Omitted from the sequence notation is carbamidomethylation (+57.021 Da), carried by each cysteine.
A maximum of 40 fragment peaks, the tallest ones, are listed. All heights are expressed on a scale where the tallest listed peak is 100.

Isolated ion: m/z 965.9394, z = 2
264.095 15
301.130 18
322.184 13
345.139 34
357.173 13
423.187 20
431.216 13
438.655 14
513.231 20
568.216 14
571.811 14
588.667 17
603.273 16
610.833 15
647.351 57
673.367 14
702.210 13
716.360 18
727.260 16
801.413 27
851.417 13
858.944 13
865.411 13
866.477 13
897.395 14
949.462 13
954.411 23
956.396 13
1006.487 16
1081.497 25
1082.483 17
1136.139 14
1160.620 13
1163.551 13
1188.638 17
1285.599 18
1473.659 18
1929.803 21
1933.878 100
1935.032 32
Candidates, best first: {"ENTIYIDQVLCM[Oxidation]EMR": 0.55, "ENTIYIDQVLCMEM[Oxidation]R": 0.35}
Source protein: Tektin-1 (Tekt1, Q9DAJ2)
Location: 380-394
Organism: Mus musculus
Ions assigned for the leading candidate:
264.095 15 ?
301.130 18 ?
322.184 13 ?
345.139 34 b3
357.173 13 ?
423.187 20 ?
431.216 13 ?
438.655 14 ?
513.231 20 ?
568.216 14 ?
571.811 14 ?
588.667 17 ?
603.273 16 b5-H2O
610.833 15 ?
647.351 57 ?
673.367 14 ?
702.210 13 ?
716.360 18 b6-H2O
727.260 16 ?
801.413 27 ?
851.417 13 ?
858.944 13 ?
865.411 13 ?
866.477 13 ?
897.395 14 ?
949.462 13 ?
954.411 23 y7
956.396 13 ?
1006.487 16 ?
1081.497 25 ?
1082.483 17 y8
1136.139 14 ?
1160.620 13 ?
1163.551 13 ?
1188.638 17 ?
1285.599 18 ?
1473.659 18 y11
1929.803 21 ?
1933.878 100 ?
1935.032 32 ?

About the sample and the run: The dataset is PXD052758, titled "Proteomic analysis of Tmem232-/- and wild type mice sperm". The sample was taken from Mus musculus. Peptides were generated by digestion with trypsin. Instrument | timsTOF Pro. Processing: isotope clusters collapsed and converted to charge 1; other peaks left as measured.